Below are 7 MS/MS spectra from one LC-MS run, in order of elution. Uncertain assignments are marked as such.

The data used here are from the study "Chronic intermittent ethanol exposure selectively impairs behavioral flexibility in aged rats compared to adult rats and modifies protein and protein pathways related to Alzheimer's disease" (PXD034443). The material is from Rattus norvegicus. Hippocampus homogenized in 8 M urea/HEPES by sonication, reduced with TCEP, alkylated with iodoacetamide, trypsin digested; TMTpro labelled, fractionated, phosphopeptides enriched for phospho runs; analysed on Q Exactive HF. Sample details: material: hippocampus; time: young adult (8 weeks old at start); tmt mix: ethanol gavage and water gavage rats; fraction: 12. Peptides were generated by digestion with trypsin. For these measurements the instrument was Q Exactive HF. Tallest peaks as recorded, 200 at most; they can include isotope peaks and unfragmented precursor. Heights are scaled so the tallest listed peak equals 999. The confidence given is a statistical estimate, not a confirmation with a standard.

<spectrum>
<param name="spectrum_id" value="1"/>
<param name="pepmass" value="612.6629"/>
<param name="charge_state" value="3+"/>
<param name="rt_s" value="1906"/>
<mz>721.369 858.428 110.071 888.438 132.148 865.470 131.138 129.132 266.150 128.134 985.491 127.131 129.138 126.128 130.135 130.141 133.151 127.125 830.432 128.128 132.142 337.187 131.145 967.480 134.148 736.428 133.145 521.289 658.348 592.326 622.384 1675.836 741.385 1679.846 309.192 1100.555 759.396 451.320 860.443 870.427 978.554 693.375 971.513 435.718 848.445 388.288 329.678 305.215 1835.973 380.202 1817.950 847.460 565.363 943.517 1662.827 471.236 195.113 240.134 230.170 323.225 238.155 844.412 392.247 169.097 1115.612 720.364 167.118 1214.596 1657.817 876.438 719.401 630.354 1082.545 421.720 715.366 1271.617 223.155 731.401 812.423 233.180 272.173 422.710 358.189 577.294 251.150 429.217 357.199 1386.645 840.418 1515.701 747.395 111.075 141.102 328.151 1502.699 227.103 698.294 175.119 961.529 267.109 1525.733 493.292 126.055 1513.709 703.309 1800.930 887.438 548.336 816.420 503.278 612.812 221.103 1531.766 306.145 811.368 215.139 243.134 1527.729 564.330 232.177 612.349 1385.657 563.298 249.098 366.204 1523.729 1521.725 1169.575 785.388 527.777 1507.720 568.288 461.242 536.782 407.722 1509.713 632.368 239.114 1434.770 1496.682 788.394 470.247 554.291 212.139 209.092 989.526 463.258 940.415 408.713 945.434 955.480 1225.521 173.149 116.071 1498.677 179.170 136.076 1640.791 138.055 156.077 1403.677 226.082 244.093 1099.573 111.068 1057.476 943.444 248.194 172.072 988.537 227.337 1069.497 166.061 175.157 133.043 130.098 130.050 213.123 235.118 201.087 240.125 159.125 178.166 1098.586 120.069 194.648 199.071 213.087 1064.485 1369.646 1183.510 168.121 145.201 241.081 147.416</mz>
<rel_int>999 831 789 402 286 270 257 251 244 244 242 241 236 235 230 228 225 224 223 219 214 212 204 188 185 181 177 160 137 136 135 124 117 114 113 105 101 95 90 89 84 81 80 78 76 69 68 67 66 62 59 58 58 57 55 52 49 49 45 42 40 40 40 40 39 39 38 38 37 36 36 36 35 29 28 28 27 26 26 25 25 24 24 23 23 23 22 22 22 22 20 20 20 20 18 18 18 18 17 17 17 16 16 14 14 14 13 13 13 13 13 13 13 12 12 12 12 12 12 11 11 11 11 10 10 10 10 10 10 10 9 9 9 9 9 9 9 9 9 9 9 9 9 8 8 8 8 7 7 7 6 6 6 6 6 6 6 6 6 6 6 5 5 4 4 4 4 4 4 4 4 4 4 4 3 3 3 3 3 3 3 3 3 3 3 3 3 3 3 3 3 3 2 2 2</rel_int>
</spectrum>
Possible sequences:
* (tmtpro)-SEAEHIENGNK(tmtpro) | 0.99
Explained peaks: 110.071 immonium H | 111.075 immonium H isotope | 126.128 tag reporter | 127.125 tag reporter | 127.131 tag reporter | 128.128 tag reporter | 128.134 tag reporter | 129.132 tag reporter | 129.138 tag reporter | 130.135 tag reporter | 130.141 tag reporter | 131.138 tag reporter | 131.145 tag reporter | 132.142 tag reporter | 132.148 tag reporter | 133.145 tag reporter | 133.151 tag reporter | 134.148 tag reporter | 172.072 int. NG | 201.087 int. EA | 215.139 int. IE-CO | 223.155 int. HI-CO | 226.082 int. EN-H2O | 239.114 int. EH-CO | 243.134 int. IE | 244.093 int. EN | 249.098 int. EH-H2O | 251.150 int. HI | 267.109 int. EH | 305.215 tag ion | 392.247 b1 | 451.320 y1 | 493.292 a2 | 503.278 b2-H2O | 521.289 b2 | 548.336 y2-NH3 | 564.330 a3 | 565.363 y2 | 592.326 b3 | 622.384 y3 | 658.348 y9++ | 693.375 a4 | 719.401 y4-NH3 | 721.369 b4 | 736.428 y4 | 830.432 a5 | 840.418 b5-H2O | 847.460 y5-H2O | 848.445 y5-NH3 | 858.428 b5 | 865.470 y5 | 943.517 a6 | 961.529 y6-NH3 | 971.513 b6 | 978.554 y6 | 1082.545 b7-H2O | 1098.586 y7-NH3 | 1100.555 b7 | 1115.612 y7 | 1214.596 b8 | 1271.617 b9 | 1385.657 b10 | 1835.973 p

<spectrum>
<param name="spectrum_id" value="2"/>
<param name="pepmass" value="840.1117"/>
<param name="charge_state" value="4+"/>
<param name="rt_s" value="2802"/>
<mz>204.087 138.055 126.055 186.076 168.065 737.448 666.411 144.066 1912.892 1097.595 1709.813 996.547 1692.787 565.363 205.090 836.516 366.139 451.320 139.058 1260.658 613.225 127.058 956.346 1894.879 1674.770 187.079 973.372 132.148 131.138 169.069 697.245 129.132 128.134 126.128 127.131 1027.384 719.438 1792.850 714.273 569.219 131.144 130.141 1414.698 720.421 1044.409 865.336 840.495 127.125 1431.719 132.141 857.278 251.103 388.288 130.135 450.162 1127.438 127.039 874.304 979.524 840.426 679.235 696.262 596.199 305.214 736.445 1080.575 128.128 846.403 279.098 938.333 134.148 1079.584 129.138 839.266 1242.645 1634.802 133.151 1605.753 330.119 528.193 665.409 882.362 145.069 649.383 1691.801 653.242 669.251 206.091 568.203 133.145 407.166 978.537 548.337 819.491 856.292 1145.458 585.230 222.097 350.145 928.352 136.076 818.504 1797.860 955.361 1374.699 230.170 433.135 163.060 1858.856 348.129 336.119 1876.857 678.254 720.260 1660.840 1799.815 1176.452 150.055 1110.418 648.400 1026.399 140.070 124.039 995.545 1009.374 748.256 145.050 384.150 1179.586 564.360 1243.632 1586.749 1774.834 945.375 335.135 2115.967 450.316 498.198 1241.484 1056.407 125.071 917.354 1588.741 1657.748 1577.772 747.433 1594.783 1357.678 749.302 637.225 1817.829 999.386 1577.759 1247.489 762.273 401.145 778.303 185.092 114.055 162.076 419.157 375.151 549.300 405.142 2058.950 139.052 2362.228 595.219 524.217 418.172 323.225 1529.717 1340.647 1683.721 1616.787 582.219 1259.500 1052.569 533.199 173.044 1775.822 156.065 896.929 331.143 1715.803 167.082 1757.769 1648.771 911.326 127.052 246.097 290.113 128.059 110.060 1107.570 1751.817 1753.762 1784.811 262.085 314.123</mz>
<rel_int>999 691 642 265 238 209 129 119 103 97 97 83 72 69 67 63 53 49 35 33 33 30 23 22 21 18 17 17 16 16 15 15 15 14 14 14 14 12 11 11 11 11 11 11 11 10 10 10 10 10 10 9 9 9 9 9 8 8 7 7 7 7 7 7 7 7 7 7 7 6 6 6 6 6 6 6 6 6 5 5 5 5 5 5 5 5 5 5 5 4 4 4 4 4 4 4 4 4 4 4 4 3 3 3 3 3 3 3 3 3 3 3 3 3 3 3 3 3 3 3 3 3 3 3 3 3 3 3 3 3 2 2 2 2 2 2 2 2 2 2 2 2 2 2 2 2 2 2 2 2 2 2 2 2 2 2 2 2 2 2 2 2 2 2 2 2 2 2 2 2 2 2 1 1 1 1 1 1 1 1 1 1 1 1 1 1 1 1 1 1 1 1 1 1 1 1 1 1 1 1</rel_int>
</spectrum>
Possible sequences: unassigned

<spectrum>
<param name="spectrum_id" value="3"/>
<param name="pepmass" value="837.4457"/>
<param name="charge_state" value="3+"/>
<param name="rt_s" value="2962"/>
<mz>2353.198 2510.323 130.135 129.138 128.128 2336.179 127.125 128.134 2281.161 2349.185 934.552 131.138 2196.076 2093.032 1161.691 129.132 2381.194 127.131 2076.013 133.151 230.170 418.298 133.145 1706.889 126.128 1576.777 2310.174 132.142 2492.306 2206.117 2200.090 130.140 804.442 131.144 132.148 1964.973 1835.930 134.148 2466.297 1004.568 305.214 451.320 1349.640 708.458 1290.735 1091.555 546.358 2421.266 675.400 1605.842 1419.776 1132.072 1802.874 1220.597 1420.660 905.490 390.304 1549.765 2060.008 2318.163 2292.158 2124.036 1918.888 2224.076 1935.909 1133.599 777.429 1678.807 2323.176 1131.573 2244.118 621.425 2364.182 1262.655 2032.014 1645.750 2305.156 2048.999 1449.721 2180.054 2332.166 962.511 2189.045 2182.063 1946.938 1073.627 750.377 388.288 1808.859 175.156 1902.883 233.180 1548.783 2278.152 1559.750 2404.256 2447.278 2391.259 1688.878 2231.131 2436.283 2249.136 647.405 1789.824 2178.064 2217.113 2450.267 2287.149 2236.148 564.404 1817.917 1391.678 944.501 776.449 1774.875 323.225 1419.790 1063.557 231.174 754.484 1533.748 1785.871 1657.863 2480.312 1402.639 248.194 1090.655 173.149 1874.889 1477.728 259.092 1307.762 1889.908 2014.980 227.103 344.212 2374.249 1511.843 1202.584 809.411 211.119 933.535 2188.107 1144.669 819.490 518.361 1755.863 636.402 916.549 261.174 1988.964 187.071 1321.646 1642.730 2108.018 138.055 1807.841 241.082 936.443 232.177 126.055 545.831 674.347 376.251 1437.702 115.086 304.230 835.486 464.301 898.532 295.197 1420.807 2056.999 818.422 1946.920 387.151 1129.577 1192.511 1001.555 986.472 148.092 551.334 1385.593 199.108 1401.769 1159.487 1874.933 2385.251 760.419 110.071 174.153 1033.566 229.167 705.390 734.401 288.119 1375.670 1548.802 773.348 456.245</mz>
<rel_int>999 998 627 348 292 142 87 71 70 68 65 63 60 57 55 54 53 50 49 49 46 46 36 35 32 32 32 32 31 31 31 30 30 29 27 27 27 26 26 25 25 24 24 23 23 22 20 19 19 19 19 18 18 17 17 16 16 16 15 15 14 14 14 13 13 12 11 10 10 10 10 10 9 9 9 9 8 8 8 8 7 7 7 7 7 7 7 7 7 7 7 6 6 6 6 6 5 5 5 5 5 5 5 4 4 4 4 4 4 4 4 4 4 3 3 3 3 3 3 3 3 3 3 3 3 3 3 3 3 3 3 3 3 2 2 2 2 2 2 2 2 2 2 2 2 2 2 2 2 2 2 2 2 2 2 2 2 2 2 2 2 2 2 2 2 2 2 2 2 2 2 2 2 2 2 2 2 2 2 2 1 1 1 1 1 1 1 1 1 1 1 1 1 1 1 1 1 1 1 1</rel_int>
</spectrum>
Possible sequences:
* (tmtpro)-LQEETGEEEARPESGLK(tmtpro) | 0.99
Taxon: Rattus norvegicus
Explained peaks: 126.128 tag reporter | 127.125 tag reporter | 127.131 tag reporter | 128.128 tag reporter | 128.134 tag reporter | 129.132 tag reporter | 129.138 tag reporter | 130.135 tag reporter | 130.140 tag reporter | 131.138 tag reporter | 131.144 tag reporter | 132.142 tag reporter | 132.148 tag reporter | 133.145 tag reporter | 133.151 tag reporter | 134.148 tag reporter | 288.119 int. ETG | 305.214 tag ion | 387.151 int. QEE | 390.304 a1 | 418.298 b1 | 451.320 y1 | 518.361 a2 | 545.831 y7++ | 546.358 b2 | 564.404 y2 | 621.425 y3 | 647.405 a3 | 675.400 b3 | 708.458 y4 | 776.449 a4 | 804.442 b4 | 819.490 y5-H2O | 905.490 b5 | 916.549 y6-H2O | 934.552 y6 | 936.443 b14-H2O++ | 944.501 b6-H2O | 962.511 b6 | 1063.557 a7 | 1073.627 y7-NH3 | 1090.655 y7 | 1091.555 b7 | 1144.669 y8-NH3 | 1161.691 y8 | 1202.584 b8-H2O | 1220.597 b8 | 1290.735 y9 | 1321.646 a9 | 1349.640 b9 | 1401.769 y10-H2O | 1419.776 y10 | 1548.783 a11 | 1559.750 b11-NH3 | 1576.777 b11 | 1605.842 y12 | 1688.878 y13-H2O | 1706.889 y13 | 1774.875 a13 | 1802.874 b13 | 1817.917 y14-H2O | 1835.930 y14 | 1889.908 b14 | 1946.920 b15 | 1964.973 y15 | 2032.014 a16 | 2060.008 b16 | 2076.013 y16-NH3 | 2093.032 y16 | 2510.323 p

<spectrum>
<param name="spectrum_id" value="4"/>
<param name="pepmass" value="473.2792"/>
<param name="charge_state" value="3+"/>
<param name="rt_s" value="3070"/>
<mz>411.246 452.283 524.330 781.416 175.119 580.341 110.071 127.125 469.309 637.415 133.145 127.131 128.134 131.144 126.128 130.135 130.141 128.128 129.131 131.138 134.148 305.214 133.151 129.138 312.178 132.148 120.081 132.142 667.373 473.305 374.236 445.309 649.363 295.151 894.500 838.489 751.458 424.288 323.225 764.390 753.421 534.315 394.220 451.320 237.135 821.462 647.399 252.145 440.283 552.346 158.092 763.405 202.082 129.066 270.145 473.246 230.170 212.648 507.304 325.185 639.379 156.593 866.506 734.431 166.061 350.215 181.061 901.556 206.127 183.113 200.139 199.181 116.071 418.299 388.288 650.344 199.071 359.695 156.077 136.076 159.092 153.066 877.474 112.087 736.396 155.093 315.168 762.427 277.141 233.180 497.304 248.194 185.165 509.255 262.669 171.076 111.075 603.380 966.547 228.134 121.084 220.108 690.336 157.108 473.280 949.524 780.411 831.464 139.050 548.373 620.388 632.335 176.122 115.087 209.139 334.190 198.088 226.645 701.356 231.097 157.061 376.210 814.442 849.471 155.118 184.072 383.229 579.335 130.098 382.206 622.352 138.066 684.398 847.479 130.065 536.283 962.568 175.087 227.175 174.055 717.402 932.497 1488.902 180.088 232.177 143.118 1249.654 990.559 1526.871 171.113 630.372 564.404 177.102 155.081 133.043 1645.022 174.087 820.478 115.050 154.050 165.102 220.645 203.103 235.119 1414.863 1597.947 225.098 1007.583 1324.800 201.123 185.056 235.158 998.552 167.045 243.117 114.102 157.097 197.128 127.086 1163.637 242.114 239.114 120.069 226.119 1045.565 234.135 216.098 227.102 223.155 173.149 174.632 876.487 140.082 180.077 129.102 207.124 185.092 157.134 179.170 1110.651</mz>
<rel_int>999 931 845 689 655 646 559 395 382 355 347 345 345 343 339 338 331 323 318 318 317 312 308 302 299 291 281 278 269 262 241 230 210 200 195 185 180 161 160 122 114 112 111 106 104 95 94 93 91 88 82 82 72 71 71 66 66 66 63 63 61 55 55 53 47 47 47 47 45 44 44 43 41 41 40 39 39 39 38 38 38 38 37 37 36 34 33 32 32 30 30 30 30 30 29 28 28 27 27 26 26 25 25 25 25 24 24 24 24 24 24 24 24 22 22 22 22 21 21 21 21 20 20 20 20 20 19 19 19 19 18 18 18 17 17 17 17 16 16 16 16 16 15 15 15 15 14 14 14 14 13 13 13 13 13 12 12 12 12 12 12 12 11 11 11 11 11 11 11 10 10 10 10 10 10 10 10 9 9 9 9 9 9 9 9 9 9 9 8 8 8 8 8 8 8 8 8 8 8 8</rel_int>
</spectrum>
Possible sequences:
* (tmtpro)-FQSNLIVHR | 0.99
Explained peaks: 110.071 immonium H | 111.075 immonium H isotope | 112.087 immonium R-NH3 | 120.081 immonium F | 121.084 immonium F isotope | 126.128 tag reporter | 127.125 tag reporter | 127.131 tag reporter | 128.128 tag reporter | 128.134 tag reporter | 129.131 tag reporter | 129.138 tag reporter | 130.135 tag reporter | 130.141 tag reporter | 131.138 tag reporter | 131.144 tag reporter | 132.142 tag reporter | 132.148 tag reporter | 133.145 tag reporter | 133.151 tag reporter | 134.148 tag reporter | 156.593 y2++ | 157.108 y1-H2O | 158.092 y1-NH3 | 174.087 int. SN-CO | 175.119 y1 | 176.122 y1 isotope | 184.072 int. SN-H2O | 198.088 int. QS-H2O | 199.181 int. LI-CO | 200.139 int. NL-CO | 202.082 int. SN | 206.127 y3++ | 209.139 int. VH-CO | 216.098 int. QS | 227.175 int. LI | 228.134 int. NL | 237.135 int. VH | 262.669 y4++ | 295.151 y2-NH3 | 305.214 tag ion | 312.178 y2 | 315.168 int. SNL | 394.220 y3-NH3 | 411.246 y3 | 424.288 a1 | 452.283 b1 | 473.280 p+++ | 507.304 y4-NH3 | 524.330 y4 | 552.346 a2 | 580.341 b2 | 620.388 y5-NH3 | 637.415 y5 | 639.379 a3 | 649.363 b3-H2O | 650.344 b3-NH3 | 667.373 b3 | 734.431 y6-NH3 | 751.458 y6 | 753.421 a4 | 763.405 b4-H2O | 764.390 b4-NH3 | 781.416 b4 | 820.478 y7-H2O | 821.462 y7-NH3 | 838.489 y7 | 866.506 a5 | 876.487 b5-H2O | 877.474 b5-NH3 | 894.500 b5 | 949.524 y8-NH3 | 966.547 y8 | 990.559 b6-NH3 | 1007.583 b6

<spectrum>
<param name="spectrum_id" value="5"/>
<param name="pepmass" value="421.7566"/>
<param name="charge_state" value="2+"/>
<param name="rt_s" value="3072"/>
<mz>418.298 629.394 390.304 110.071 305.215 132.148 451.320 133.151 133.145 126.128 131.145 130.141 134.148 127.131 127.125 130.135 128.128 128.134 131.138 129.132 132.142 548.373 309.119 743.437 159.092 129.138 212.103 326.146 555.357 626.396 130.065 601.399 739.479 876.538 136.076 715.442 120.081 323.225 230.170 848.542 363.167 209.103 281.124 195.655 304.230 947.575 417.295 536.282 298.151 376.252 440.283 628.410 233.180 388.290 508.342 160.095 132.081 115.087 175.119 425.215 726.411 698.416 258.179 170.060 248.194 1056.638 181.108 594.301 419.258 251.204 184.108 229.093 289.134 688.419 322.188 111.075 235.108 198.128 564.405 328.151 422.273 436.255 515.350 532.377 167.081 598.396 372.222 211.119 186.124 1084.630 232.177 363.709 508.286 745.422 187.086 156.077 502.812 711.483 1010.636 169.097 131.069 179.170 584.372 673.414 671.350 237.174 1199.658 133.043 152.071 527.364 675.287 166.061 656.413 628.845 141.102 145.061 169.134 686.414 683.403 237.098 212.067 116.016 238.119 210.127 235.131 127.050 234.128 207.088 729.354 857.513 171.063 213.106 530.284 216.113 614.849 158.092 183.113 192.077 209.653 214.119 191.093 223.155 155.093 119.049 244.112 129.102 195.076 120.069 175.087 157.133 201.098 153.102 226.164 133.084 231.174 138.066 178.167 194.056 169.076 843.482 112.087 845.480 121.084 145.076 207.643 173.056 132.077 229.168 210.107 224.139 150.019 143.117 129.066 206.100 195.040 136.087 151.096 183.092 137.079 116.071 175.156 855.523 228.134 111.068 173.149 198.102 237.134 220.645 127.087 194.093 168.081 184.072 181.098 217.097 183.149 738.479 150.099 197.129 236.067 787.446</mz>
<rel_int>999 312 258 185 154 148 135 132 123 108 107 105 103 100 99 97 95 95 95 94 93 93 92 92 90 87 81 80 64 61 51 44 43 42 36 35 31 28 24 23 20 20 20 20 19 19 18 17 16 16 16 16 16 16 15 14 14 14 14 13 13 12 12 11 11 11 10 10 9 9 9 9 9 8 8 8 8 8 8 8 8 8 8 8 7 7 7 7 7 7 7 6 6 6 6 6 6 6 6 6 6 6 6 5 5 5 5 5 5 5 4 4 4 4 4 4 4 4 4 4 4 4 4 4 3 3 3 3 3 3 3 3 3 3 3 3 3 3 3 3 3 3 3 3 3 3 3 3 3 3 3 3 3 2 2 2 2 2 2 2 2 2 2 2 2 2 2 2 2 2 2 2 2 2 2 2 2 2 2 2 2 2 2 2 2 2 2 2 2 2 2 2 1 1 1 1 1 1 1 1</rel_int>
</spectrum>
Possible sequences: no confident match

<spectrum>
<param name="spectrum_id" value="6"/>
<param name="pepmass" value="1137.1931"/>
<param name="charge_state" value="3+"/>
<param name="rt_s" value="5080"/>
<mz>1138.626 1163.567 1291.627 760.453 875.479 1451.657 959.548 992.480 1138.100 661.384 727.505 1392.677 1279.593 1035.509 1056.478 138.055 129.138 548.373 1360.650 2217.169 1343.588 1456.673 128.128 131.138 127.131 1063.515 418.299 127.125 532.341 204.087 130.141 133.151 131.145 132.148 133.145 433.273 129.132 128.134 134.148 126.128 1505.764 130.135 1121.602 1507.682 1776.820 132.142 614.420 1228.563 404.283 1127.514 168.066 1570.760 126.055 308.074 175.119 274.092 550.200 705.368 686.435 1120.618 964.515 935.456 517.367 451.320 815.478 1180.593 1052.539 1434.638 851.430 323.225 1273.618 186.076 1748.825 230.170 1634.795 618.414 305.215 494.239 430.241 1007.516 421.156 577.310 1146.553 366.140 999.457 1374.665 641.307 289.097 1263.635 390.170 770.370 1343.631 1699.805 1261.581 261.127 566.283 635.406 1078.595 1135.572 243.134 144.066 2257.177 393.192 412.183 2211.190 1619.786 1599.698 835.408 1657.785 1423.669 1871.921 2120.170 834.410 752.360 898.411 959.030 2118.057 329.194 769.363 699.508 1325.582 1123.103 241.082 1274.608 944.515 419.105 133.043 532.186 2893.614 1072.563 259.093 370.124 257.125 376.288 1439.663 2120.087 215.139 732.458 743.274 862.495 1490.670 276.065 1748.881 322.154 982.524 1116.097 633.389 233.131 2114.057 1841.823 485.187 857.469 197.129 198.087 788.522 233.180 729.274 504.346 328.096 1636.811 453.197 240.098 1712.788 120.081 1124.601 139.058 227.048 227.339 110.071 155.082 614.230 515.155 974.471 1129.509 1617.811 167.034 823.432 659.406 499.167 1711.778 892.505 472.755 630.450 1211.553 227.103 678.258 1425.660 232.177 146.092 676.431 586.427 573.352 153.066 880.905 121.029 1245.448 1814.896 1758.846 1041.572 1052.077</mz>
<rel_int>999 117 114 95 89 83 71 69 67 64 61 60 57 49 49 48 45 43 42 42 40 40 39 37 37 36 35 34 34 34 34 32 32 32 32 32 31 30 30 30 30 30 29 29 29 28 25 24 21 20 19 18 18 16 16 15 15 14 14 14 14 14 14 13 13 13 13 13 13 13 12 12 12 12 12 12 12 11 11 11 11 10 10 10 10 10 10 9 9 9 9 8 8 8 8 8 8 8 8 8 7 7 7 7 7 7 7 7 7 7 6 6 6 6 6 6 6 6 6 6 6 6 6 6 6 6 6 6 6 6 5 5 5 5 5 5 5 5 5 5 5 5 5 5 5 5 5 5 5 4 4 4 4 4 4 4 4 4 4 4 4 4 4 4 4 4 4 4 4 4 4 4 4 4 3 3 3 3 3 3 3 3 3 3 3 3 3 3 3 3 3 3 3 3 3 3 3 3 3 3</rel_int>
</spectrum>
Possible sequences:
* (tmtpro)-QVEVDC(cam)QQC(cam)M(ox)LEILDTAGTEQFTAM(ox)R | 0.99
Explained peaks: 120.081 immonium F | 126.128 tag reporter | 127.125 tag reporter | 127.131 tag reporter | 128.128 tag reporter | 128.134 tag reporter | 129.132 tag reporter | 129.138 tag reporter | 130.135 tag reporter | 130.141 tag reporter | 131.138 tag reporter | 131.145 tag reporter | 132.142 tag reporter | 132.148 tag reporter | 133.043 immonium C(cam) | 133.145 tag reporter | 133.151 tag reporter | 134.148 tag reporter | 153.066 y2-NH3++ | 175.119 y1 | 215.139 int. LE-CO | 233.131 int. M(ox)L-CO | 243.134 int. LE | 257.125 int. QQ | 261.127 int. M(ox)L | 276.065 int. DC(cam) | 289.097 int. C(cam)Q | 305.215 tag ion | 308.074 int. C(cam)M(ox) | 322.154 y2 | 329.194 y3-CH4SO | 390.170 int. M(ox)LE | 393.192 y3 | 421.156 int. C(cam)M(ox)L | 430.241 y4-CH4SO | 433.273 b1 | 494.239 y4 | 504.346 a2 | 532.186 int. DC(cam)QQ | 532.341 b2 | 550.200 int. C(cam)M(ox)LE | 577.310 y5-CH4SO | 633.389 a3 | 641.307 y5 | 661.384 b3 | 705.368 y6-CH4SO | 732.458 a4 | 760.453 b4 | 769.363 y6 | 834.410 y7-CH4SO | 835.408 y7-CH4SO isotope | 857.469 b5-H2O | 875.479 b5 | 898.411 y7 | 935.456 y8-CH4SO | 992.480 y9-CH4SO | 999.457 y8 | 1007.516 a6 | 1035.509 b6 | 1056.478 y9 | 1063.515 y10-CH4SO | 1127.514 y10 | 1135.572 a7 | 1146.553 b7-NH3 | 1163.567 b7 | 1228.563 y11 | 1263.635 a8 | 1273.618 b8-H2O | 1279.593 y12-CH4SO | 1291.627 b8 | 1343.588 y12 | 1392.677 y13-CH4SO | 1423.669 a9 | 1434.638 b9-NH3 | 1451.657 b9 | 1456.673 y13 | 1505.764 y14-CH4SO | 1634.795 y15-CH4SO | 1711.778 b11 | 1712.788 b11 isotope | 1776.820 b12-CH4SO

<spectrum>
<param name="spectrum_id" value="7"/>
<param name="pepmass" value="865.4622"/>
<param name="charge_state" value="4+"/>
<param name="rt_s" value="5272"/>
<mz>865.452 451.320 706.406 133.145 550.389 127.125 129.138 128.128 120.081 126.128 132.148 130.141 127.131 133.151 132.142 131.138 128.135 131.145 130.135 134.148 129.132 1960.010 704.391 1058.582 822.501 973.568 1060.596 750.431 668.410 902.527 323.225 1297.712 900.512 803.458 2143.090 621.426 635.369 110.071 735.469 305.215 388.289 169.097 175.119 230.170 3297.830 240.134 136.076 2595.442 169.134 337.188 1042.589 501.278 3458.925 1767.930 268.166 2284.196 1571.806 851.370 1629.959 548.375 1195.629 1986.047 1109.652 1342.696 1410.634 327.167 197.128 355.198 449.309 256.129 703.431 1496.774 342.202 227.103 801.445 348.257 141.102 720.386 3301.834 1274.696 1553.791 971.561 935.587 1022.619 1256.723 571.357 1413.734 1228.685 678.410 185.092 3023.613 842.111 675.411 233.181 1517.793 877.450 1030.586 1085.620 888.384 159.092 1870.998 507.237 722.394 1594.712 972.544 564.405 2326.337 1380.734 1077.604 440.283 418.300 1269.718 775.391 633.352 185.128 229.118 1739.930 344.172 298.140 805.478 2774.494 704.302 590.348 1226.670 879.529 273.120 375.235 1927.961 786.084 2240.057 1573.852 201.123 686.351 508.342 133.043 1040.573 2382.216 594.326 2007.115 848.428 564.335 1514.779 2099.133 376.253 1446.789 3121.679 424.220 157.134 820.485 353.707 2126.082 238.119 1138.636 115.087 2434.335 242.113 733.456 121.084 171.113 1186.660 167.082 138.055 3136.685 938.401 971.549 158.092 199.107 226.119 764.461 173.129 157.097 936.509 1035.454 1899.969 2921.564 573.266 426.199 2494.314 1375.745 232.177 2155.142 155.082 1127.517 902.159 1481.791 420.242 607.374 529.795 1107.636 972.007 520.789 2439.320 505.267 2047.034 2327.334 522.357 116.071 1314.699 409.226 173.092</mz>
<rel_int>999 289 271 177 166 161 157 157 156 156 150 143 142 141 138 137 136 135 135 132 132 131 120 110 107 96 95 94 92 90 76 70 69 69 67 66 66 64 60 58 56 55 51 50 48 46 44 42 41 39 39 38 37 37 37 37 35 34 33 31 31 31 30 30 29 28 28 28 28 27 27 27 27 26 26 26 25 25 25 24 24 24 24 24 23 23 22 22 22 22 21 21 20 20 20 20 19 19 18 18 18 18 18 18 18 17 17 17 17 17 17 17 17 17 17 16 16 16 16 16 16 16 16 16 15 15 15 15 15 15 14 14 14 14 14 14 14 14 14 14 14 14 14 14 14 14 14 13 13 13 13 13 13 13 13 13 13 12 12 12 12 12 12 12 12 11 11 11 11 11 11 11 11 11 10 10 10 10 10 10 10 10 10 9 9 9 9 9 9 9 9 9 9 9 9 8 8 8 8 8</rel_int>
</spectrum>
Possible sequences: unknown